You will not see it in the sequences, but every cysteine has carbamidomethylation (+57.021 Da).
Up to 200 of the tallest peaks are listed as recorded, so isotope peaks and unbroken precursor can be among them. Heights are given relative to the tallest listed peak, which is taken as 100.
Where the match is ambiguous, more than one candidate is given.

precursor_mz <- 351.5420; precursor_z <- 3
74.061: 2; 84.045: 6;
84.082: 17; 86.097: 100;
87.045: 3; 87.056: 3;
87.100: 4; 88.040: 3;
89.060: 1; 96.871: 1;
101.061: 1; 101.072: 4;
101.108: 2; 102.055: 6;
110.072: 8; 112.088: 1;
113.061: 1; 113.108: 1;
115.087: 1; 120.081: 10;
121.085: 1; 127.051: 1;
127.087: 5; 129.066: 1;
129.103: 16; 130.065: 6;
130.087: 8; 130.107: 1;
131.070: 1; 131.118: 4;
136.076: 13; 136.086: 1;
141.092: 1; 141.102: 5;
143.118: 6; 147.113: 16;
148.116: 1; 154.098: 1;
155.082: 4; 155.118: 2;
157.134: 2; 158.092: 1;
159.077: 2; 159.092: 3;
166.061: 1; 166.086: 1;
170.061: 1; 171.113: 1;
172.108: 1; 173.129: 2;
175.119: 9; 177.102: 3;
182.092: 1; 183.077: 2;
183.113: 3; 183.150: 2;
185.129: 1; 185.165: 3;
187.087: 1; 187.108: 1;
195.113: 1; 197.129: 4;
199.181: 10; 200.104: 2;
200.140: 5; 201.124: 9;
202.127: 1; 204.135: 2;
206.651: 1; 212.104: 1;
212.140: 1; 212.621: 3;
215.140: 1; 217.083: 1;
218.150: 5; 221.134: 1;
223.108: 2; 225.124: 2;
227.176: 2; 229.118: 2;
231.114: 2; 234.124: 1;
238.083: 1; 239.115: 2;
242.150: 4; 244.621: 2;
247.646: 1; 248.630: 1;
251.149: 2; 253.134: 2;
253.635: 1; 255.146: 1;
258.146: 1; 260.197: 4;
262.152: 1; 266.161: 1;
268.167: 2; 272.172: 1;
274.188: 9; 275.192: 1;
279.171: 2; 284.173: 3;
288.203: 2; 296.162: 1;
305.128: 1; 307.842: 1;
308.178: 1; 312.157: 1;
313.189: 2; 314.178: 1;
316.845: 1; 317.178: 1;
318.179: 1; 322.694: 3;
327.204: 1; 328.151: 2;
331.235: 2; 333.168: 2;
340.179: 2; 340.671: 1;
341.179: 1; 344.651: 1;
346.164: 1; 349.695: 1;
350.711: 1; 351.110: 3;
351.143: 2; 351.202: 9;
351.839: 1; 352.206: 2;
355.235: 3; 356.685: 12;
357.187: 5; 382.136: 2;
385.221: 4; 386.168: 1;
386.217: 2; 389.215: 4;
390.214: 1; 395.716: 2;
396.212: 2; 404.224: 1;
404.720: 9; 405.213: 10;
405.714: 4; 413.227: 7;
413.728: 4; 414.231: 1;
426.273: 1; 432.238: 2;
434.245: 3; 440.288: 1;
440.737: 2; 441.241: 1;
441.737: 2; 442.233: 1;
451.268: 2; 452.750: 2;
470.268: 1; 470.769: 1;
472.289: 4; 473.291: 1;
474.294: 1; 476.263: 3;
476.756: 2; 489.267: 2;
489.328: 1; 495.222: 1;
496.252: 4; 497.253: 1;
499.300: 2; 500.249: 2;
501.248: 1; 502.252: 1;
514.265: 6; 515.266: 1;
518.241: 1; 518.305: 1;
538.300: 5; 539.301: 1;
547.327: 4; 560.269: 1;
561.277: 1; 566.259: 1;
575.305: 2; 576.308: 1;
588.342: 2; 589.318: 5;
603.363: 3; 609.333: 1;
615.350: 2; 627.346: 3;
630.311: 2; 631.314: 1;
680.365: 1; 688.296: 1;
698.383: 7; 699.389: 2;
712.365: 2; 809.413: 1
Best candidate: LLQAIETHK 99%
Mods: none; Molecular formula: C47H81N13O14; Theoretical neutral mass: 1051.6026 Da; Precursor error: +1.5 ppm; Share of listed intensity explained: 43%; Backbone bonds with an ion: 8 of 8; Protein match: Heat shock protein 70 homolog LHS1 (LHS1, P36016); Order not shown by the fragments: none
Peak annotations: 74.06 = y1++ | 84.05 = imm(E-H2O) | 84.08 = imm(K-NH3) | 86.10 = imm(L/I) | 87.10 = imm(L/I) isotope | 101.07 = imm(Q) | 101.11 = imm(K) | 102.06 = imm(E) | 110.07 = imm(H) | 129.10 = y1-H2O | 130.09 = y1-NH3 | 130.11 = y1-H2O isotope | 147.11 = y1 | 148.12 = y1 isotope | 199.18 = a2 | 227.18 = b2 | 248.63 = y4-H2O++ | 266.16 = y2-H2O | 284.17 = y2 | 313.19 = internal-LQA | 314.18 = y5++ | 349.70 = y6++ | 355.24 = b3 | 385.22 = y3 | 404.72 = y7-H2O++ | 405.21 = y7-NH3++ | 405.71 = y7-NH3++ isotope | 426.27 = b4 | 442.23 = internal-QAIE | 470.27 = y8++ | 470.77 = y8++ isotope | 496.25 = y4-H2O | 497.25 = y4-H2O isotope | 514.27 = y4 | 515.27 = y4 isotope | 609.33 = y5-H2O | 627.35 = y5 | 698.38 = y6 | 699.39 = y6 isotope | 809.41 = y7-NH3
Likely also present: KTPIPSLGNK/3 at m/z 352.21, with 318.18 = y3 | 327.20 = b3 | 440.29 = b4 | 615.35 = y6

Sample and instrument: The sample was taken from Saccharomyces cerevisiae. Sample conditions: treatment: anti-FLAG pull-down (bait Xrn1-FLAG); extract: SDS-PAGE in-gel tryptic digest. For digestion, trypsin was used. Setup: Q Exactive, HCD.